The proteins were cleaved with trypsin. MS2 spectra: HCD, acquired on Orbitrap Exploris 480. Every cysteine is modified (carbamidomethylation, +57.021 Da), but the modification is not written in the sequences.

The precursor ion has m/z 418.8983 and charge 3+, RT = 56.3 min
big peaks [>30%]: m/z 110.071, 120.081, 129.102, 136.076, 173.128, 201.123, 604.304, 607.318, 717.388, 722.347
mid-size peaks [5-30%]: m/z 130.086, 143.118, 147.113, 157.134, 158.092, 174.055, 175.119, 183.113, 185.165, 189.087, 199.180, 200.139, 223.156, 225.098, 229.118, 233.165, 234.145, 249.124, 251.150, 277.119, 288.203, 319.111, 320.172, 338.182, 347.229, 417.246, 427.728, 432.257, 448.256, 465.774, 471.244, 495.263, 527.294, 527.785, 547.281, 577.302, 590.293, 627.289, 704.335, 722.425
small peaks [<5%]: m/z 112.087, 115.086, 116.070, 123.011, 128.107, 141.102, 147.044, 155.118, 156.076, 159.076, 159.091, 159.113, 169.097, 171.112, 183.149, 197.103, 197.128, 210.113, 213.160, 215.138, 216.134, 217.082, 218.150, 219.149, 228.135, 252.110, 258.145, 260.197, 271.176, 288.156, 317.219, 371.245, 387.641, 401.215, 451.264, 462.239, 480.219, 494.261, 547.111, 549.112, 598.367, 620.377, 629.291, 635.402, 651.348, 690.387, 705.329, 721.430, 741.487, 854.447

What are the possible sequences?
SLLSHIGDGLSR
Chance of being right: 95%

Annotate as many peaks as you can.
* 110.071 = Imm-H
* 112.087 = Imm-R-NH3
* 158.092 = y1-NH3+
* 173.128 = a2+
* 175.119 = y1+
* 183.113 = b2-H2O+
* 201.123 = b2+
* 258.145 = internal GLS
* 320.172 = internal LSH-H2O
* 338.182 = internal LSH
* 427.728 = y8++
* 432.257 = y4+
* 451.264 = internal LLSH
* 462.239 = y9-H2O++
* 471.244 = y9++
* 527.785 = y10++
* 547.281 = y5+
* 604.304 = y6+
* 690.387 = b7-H2O+
* 717.388 = y7+
* 854.447 = y8+

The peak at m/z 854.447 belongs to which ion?
That's y8+ at m/z 854.447, in other words the last 8 residues (HIGDGLSR), charge 1+.

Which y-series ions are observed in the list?
y1, y4, y5, y6, y7, y8, y9 and y10.